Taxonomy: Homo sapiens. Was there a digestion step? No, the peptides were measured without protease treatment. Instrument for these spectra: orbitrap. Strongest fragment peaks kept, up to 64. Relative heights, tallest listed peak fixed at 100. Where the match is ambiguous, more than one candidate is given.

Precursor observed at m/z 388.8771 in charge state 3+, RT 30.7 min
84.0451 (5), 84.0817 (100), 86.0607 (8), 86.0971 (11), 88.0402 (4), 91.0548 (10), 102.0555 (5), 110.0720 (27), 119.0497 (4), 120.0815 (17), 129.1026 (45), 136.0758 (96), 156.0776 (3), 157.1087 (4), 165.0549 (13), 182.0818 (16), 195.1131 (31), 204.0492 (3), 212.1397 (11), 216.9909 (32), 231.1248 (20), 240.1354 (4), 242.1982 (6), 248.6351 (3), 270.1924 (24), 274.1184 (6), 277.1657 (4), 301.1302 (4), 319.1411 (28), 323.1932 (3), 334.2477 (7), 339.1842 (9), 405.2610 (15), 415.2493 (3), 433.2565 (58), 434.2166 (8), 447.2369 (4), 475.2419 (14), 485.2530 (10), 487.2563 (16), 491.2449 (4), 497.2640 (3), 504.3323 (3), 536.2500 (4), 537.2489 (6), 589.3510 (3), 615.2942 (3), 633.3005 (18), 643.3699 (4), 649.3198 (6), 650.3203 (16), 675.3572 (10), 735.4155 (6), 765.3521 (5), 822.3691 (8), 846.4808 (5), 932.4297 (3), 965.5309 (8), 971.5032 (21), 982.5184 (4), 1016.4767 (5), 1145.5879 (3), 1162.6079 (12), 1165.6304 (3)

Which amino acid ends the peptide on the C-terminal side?
Y, tyrosine.

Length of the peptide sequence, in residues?
It has 9 residues.

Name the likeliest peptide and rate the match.
RIYVGEKHY
P(correct): 99%

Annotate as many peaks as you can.
84.0817: imm K-NH3
136.0758: imm Y
433.2565: b3
319.1411: y2
110.0720: imm H
270.1924: b2
633.3005: y5
182.0818: y1
405.2610: a3
86.0971: imm L/I
965.5309: b8-H2O
242.1982: a2
84.0451: imm E-H2O
846.4808: b7
102.0555: imm E
447.2369: y3
301.1302: y2-H2O
589.3510: b5
415.2493: b3-H2O
615.2942: y5-H2O

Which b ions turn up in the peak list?
b2, b3, b5 and b7.